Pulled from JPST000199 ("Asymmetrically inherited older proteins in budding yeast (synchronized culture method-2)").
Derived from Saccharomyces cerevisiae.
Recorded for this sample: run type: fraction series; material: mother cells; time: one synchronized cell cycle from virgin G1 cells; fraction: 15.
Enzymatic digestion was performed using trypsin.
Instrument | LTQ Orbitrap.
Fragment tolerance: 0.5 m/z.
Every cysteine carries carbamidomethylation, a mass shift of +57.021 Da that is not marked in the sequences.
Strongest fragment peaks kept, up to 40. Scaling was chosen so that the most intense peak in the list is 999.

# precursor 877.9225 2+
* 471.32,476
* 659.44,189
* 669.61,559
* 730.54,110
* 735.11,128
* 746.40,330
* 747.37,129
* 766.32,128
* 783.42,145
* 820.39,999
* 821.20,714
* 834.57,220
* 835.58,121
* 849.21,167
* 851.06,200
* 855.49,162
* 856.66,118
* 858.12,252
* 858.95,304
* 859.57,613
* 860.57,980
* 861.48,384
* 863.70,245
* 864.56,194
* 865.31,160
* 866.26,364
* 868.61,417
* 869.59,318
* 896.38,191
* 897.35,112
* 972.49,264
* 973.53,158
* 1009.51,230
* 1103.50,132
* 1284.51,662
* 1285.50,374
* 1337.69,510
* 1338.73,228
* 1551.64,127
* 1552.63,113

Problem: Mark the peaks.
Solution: y5+ 471.32, y7+ 659.44, y13++ 669.61, y14++ 735.11, y8+ 746.40, y8+ isotope 747.37, b7-NH3+ 766.32, y16++ 820.39, y9+ 859.57, prec-H2O++ 868.61, b8+ 896.38, b8+ isotope 897.35, y10+ 972.49, y10+ isotope 973.53, b9+ 1009.51, y11+ 1103.50, b12+ 1284.51, b12+ isotope 1285.50, y13+ 1337.69, y13+ isotope 1338.73, b15+ 1551.64, b15+ isotope 1552.63

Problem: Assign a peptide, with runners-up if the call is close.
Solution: DGNMPHMIISGMPGIGK
Posterior probability: 99%
Close rivals: -